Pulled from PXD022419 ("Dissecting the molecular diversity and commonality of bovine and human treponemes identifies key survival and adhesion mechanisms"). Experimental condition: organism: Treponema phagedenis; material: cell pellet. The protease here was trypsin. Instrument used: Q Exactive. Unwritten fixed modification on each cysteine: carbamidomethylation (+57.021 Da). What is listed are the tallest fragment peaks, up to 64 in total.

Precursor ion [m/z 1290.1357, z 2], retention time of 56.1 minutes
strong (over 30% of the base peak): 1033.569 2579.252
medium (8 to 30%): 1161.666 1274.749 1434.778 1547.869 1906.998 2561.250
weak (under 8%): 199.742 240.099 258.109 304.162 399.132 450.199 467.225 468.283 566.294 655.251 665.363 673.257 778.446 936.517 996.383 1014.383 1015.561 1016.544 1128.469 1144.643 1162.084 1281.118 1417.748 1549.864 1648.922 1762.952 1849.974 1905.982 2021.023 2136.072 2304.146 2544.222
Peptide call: EQWNDGSNTLCIKPGTIVVYER (firm, 99%)
Theoretical neutral mass: 2578.2486 Da | Mass error: +3.2 ppm | Bond coverage: 17 of 21 | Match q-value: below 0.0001 | From protein: Arginine deiminase (arcA, A0AAE6IX00) | Position in protein: 345-366 | Precursor neutral mass: 2578.257 Da | Residues the ladder does not order: E1-Q2, N4-D5, G15-T16, E21-R22
What each peak is: y9 (1033.569); prec (2579.252); y10 (1161.666); y12 (1434.778); y17 (1906.998); y11 (1274.749); y13 (1547.869); y15 (1762.952); y14 (1648.922); y3 (467.225); y4 (566.294); y5 (665.363); y19 (2136.072); y8 (936.517); b9-H2O (1014.383); b2 (258.109); y9-NH3 (1016.544); y6 (778.446); y16 (1849.974); b2-H2O (240.099); b5-H2O (655.251); y20-H2O (2304.146); y9-H2O (1015.561); prec-H2O^2+ (1281.118); y12-NH3 (1417.748); b10-NH3 (1128.469); y2 (304.162); y10-NH3 (1144.643); y3-NH3 (450.199); b5 (673.257); internal PGTIV (468.283)